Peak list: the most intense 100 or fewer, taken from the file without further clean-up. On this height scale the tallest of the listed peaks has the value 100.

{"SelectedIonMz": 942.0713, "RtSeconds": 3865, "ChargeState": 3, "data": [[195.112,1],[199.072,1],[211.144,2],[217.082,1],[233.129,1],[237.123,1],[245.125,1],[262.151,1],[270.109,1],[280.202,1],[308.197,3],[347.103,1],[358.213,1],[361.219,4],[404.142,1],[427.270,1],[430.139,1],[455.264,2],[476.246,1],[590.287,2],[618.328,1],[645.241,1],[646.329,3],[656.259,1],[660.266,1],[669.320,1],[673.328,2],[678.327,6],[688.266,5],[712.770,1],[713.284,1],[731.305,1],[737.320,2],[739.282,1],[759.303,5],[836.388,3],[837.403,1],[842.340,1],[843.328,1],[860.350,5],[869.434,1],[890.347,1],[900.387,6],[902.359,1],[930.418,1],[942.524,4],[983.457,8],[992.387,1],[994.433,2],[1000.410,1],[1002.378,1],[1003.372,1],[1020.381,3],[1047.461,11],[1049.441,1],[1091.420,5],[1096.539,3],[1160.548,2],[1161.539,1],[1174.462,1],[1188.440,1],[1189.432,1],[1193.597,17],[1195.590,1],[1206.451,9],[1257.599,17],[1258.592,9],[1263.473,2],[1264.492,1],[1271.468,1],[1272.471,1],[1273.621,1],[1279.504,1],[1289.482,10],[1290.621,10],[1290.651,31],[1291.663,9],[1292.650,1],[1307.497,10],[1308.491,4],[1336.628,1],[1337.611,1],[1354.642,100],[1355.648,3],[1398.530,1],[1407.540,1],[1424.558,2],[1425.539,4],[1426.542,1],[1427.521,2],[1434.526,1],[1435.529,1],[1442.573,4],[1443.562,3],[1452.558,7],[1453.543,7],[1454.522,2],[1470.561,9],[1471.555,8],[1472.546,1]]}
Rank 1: DSNSFHATC(cam)ADTYPPIFYM(ox)NDVSR
ID confidence: confident
Also possible: none close
Monoisotopic mass: 2823.1905 Da | Precursor mass error: +0.6 ppm | Matched intensity: 83% | Backbone bonds with an ion: 18 of 23 | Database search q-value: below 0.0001 | Protein match: Diphosphomevalonate decarboxylase (SMACR_03607, A0A8S8ZZ78) | Protein positions: 260-283 | Species: Sordaria macrospora | Observed mass: 2823.192 Da | Order taken from the database: D1-S4, F5-H6, S23-R24
Peak identities: y2 +SR (262.151), y3 +V (361.219), y4 +D (476.246), y5 +N (590.287), y6 +M(ox) (737.320), y7 +Y (900.387), y8 +F (1047.461), y9 +I (1160.548), y10 +P (1257.599), y11 +P (1354.642), b4 (404.142), b6 +FH (688.266), b7 +A (759.303), b8 +T (860.350), b9 +C(cam) (1020.381), b10 +A (1091.420), b11 +D (1206.451), b12 +T (1307.497), b13 +Y (1470.561), y2-NH3 (245.125), y6-CH4SO (673.328), y7-CH4SO (836.388), y8-CH4SO (983.457), y9-CH4SO (1096.539), y10-CH4SO (1193.597), y11-CH4SO (1290.651), y11-H2O (1336.628), y11-NH3 (1337.611), y11-NH3^2+ (669.320), b8-H2O (842.340), b8-NH3 (843.328), b9-H2O (1002.378), b11-H2O (1188.440), b11-NH3 (1189.432), b12-H2O (1289.482), b12-H2O^2+ (645.241), b13-H2O (1452.558), b13-NH3 (1453.543), a9 (992.387), a12 (1279.504), int PP (195.112), int DT-H2O (199.072), int PI (211.144), int DT (217.082), int PPI (308.197), int C(cam)AD (347.103), int PIF (358.213), int PPIF (455.264), int PPIFY (618.328), y10 13C (1258.592), y11-CH4SO 13C (1291.663), b12 13C (1308.491), y11 13C (1355.648), b13 13C (1471.555), b13 13C2 (1472.546)

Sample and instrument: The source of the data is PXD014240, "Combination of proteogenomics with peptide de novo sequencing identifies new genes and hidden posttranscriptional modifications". Sample from Sordaria macrospora. Conditions of this sample: strain: R19027 (wild type); genotype: wild type; genome: PRJNA391581; material: mycelium; time: 7 days; medium: BMM liquid medium; method: trypsin digestion, pH 8. Protein cleavage by trypsin.